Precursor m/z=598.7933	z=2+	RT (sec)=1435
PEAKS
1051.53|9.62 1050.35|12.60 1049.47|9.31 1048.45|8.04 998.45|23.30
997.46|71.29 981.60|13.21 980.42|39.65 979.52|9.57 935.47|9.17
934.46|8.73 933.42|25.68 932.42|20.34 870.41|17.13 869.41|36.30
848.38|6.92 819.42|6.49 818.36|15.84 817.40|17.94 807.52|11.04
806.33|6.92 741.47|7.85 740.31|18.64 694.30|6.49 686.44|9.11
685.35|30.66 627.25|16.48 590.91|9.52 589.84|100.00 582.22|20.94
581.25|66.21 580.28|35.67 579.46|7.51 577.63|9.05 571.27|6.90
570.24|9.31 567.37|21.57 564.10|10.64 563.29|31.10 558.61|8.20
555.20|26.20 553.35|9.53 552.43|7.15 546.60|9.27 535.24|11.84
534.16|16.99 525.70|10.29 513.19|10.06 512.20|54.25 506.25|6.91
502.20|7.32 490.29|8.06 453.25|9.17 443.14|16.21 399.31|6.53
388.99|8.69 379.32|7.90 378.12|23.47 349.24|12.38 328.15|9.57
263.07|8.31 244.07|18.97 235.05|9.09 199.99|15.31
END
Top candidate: AKQELDYSDK (99%)
Molecular formula: C51H81N13O20; Monoisotopic mass: 1195.5721 Da; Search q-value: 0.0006; From protein: Phosphoglycerol transferase MdoB-like AlkP superfamily enzyme (HNR31_000223, A0A7W0BWI9); Organism: Thermaerobacillus caldiproteolyticus; Stretches of unproven order: none
Fragment ions: b2 (199.99); y2-H2O (244.07); b3 (328.15); y3 (349.24); y4 (512.20); y4 M+1 (513.19); b5-H2O (552.43); b5-NH3 (553.35); y9 2+ (563.29); b5 (570.24); p-H2O 2+ (589.84); y5 (627.25); b6 (685.35); b6 M+1 (686.44); y6 (740.31); y6 M+1 (741.47); b7 (848.38); y7 (869.41); y7 M+1 (870.41); b8 (935.47); y8-NH3 (980.42); y8-NH3 M+1 (981.60); y8 (997.46); y8 M+1 (998.45); b9 (1050.35); b9 M+1 (1051.53)

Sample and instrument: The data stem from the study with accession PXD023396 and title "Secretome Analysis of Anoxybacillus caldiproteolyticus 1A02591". The sample comes from Thermaerobacillus caldiproteolyticus. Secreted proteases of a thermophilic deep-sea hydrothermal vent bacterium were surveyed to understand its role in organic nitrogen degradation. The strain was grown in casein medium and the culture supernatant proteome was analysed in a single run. Recorded for this sample: strain: 1A02591; material: culture supernatant (secretome); medium: casein medium (0.3% casein, 0.2% yeast extract, artificial seawater, pH 7.5); time: 12 h growth at 55°C; extract: TCA/acetone precipitated proteins, trypsin digest; genome: JAEILW000000000. Protein cleavage by trypsin. These are CID spectra acquired on LTQ Orbitrap Elite. MS2 resolution: low (0.5 m/z tolerance).